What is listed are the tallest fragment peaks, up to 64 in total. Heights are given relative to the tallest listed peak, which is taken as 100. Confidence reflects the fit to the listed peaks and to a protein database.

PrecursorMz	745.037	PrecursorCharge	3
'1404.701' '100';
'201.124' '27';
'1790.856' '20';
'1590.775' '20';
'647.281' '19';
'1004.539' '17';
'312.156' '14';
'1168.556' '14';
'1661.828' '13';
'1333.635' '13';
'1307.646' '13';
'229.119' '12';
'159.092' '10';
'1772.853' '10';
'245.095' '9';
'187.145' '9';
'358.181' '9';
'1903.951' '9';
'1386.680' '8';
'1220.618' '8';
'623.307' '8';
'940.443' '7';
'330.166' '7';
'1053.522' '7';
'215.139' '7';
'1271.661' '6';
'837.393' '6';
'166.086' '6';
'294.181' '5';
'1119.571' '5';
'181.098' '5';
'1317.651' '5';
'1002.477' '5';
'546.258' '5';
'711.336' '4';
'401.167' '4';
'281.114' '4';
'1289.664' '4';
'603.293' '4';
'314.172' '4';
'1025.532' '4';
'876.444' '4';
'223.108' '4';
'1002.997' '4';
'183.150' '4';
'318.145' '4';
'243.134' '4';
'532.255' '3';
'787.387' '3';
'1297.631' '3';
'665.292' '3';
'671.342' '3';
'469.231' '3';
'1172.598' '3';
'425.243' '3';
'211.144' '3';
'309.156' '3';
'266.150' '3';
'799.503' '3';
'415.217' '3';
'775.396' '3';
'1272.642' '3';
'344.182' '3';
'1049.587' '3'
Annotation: 1404.701 (y12) | 201.124 (a2) | 1790.856 (y15) | 1590.775 (y13) | 1004.539 (y8) | 312.156 (b3-H2O) | 1661.828 (y14) | 1307.646 (y11) | 229.119 (b2) | 159.092 (imm W) | 1772.853 (y15-H2O) | 187.145 (int(LT-CO)) | 1903.951 (y16) | 1386.680 (y12-H2O) | 1220.618 (y10) | 330.166 (b3) | 215.139 (int(LT)) | 1119.571 (y9) | 401.167 (int(PSTD)) | 314.172 (int(LEA)) | 876.444 (y7) | 1002.997 (y17++) | 243.134 (int(LE)) | 787.387 (y13-NH3++) | 425.243 (b4-H2O) | 415.217 (int(TLEA)) | 775.396 (y6) | 344.182 (int(TLE))
Interpretation: DLTLEAWPSTDKTKREEVD
Confidence: 0.99
Close rivals: none close
PTMs: none
Elemental formula: C96H153N25O36
Bonds covered: 12 of 18
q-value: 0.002
From protein: Amelogenin, X isoform (AMELX, Q99217)
Protein positions: 173-191
Species: Homo sapiens
Measured neutral mass: 2232.089 Da

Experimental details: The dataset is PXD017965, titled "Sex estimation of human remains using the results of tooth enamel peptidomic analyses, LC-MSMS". The sample was obtained from Homo sapiens. Experimental condition: material: tooth enamel (archaeological remains). No protease was added before measurement. Instrument for these spectra: Q Exactive.